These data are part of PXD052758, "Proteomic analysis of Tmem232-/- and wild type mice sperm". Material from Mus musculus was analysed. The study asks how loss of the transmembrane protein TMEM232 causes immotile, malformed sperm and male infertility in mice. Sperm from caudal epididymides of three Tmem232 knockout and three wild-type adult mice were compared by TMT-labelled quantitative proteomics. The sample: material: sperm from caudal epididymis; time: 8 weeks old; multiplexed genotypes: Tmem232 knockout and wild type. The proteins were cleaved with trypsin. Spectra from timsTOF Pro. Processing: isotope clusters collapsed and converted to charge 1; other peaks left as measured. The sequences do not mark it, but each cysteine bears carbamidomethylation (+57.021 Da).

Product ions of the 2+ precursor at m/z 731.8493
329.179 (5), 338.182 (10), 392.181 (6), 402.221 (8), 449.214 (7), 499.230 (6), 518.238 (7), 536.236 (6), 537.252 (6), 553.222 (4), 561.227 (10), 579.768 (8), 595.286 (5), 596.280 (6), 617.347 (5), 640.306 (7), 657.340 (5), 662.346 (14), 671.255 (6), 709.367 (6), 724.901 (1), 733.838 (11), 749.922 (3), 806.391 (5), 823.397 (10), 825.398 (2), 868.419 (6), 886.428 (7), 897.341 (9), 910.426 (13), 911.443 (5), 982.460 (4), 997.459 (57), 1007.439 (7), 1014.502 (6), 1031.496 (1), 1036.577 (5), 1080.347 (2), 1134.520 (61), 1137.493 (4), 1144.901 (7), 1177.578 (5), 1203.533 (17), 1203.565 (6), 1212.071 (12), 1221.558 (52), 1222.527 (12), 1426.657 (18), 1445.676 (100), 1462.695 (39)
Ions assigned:
595.286  y(5)
823.397  y(7)
910.426  y(8)
997.459  y(9)
499.230  y(9) 2+
1134.520  y(10)
1221.558  y(11)
329.179  b(3)
640.306  b(6)
868.419  b(8)
1031.496  b(9)
1203.533  y(11)-H2O
449.214  b(4)-NH3
1462.695  prec
338.182  int. LSH
392.181  int. DLY
Proposed peptides:
#1 QLSHSSDLYDAAR 0.99
Formula: C61H95N19O23
Theoretical neutral mass: 1461.6848 Da
Matched intensity: 49%
Bonds covered: 7 of 12
From protein: Cilia-and flagella-associated protein 96 (Cfap96, Q3U1D9)
Location: 162-174
Species: Mus musculus
Neutral mass: 1461.684 Da